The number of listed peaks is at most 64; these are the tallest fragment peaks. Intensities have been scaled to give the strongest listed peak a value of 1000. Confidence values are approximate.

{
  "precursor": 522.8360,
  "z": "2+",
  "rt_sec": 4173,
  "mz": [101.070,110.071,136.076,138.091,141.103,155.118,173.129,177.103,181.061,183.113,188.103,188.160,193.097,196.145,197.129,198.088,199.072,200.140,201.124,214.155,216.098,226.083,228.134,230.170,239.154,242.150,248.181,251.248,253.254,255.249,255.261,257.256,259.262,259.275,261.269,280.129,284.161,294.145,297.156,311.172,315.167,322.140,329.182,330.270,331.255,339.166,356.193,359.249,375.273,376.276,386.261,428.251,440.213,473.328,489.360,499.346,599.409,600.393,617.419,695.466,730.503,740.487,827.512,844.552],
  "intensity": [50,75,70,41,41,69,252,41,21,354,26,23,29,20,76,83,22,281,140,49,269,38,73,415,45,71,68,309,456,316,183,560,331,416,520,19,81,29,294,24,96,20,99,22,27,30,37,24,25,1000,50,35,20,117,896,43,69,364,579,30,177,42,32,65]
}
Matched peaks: 376.276 [y(1)] | 489.360 [y(2)] | 617.419 [y(3)] | 730.503 [y(4)] | 844.552 [y(5)] | 201.124 [b(2)] | 315.167 [b(3)] | 428.251 [b(4)] | 359.249 [y(1)-NH3] | 599.409 [y(3)-H2O] | 600.393 [y(3)-NH3] | 827.512 [y(5)-NH3] | 183.113 [b(2)-H2O] | 297.156 [b(3)-H2O] | 173.129 [a(2)] | 188.103 [int(TN-CO)] | 198.088 [int(TN-H2O)] | 200.140 [int(NL-CO)] | 214.155 [int(LQ-CO)] | 216.098 [int(TN)] | 228.134 [int(NL)] | 242.150 [int(LQ)] | 311.172 [int(TNL-H2O)] | 329.182 [int(TNL)] | 356.193 [int(NLQ)] | 101.070 [imm Q] | 230.170 [cleaved tag]
Proposed sequence: VTNLQIK(+229.16) (0.99)
Monoisotopic mass: 1043.6542 Da
Error: +3.1 ppm
Matched intensity: 58%
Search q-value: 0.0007
Precursor neutral mass: 1043.657 Da
Order not fixed by the main ion series: V1-T2

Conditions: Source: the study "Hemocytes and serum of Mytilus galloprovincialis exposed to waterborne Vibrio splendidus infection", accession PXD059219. The sample was obtained from Mytilus galloprovincialis. Sample conditions: run type: fraction series; material: hemocytes; tmt mix: 5 control and 5 Vibrio splendidus infected pools; fraction: high pH fraction 5. The proteins were cleaved with trypsin. Tandem mass spectra were obtained on LTQ Orbitrap Elite.